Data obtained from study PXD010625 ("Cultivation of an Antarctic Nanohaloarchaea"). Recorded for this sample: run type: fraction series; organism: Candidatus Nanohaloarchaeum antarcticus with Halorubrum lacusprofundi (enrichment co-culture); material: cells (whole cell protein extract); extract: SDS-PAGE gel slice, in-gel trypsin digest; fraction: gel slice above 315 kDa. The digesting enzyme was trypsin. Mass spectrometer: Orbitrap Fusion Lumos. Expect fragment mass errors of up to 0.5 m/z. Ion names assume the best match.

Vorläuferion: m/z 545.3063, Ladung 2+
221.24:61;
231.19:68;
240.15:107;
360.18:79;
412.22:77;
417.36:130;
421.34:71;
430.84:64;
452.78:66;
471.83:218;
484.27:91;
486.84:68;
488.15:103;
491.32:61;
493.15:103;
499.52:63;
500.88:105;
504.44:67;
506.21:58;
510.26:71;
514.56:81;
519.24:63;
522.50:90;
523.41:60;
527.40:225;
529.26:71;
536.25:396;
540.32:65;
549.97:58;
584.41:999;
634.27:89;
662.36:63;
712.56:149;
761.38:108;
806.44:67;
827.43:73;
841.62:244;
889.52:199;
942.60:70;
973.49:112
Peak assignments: {"y6": 584.41, "y7": 712.56, "y8": 841.62, "y9": 942.60, "y9²⁺": 471.83, "b4": 506.21, "b2-H2O": 231.19, "b3-H2O": 360.18, "b4-H2O": 488.15, "a2": 221.24, "parent-H2O²⁺": 536.25}
Top hit: FTEKPVVGGR
Confidence: confident, 99%
PTMs: none | Precursor error: +0.2 ppm | Explained intensity: 49% | Order not fixed by the main ion series: P5-R10